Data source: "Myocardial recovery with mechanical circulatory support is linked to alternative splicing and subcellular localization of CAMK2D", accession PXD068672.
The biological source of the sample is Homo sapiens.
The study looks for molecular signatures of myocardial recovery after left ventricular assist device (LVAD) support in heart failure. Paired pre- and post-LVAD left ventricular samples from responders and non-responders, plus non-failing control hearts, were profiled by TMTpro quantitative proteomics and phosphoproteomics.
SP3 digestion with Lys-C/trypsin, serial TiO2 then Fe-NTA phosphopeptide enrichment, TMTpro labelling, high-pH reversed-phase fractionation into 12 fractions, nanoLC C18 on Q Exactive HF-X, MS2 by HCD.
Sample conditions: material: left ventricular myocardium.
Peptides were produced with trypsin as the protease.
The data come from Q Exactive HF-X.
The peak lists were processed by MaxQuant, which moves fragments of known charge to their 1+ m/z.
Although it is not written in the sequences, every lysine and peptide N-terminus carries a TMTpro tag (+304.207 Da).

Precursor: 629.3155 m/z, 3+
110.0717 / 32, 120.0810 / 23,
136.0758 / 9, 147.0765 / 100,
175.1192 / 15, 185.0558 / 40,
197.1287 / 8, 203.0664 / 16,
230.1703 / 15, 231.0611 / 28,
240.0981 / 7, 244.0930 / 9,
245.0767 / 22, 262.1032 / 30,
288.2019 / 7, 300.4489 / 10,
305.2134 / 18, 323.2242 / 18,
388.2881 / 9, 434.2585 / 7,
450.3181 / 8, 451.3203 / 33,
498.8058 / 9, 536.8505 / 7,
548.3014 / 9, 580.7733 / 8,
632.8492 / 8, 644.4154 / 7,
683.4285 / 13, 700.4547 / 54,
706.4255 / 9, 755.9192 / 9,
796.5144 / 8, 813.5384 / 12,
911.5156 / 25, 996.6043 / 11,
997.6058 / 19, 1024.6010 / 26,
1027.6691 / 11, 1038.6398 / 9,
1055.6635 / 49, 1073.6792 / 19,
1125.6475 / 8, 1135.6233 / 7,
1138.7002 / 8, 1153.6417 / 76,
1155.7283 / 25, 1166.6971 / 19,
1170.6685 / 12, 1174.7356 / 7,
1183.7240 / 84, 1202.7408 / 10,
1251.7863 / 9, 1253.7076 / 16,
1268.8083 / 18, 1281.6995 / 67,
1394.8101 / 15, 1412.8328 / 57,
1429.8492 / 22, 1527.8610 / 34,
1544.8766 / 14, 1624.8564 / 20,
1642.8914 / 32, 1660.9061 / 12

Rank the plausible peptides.
RRT[Phospho]LLEQLDDDQ - 99%

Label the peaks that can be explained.
y_1: 147.0765
y_2: 262.1032
b_4: 911.5156
b_5: 1024.6010
b_6: 1153.6417
b_7: 1281.6995
y_2-H2O: 244.0930
y_2-NH3: 245.0767
b_3-H3PO4: 700.4547
b_4-H3PO4: 813.5384
b_6-H3PO4: 1055.6635
b_6-H2O: 1135.6233
b_7-H3PO4: 1183.7240
b_9-H3PO4++: 706.4255
a_5: 996.6043
a_6: 1125.6475
a_7: 1253.7076
DD-CO internal: 203.0664
DD internal: 231.0611
whole tag: 305.2134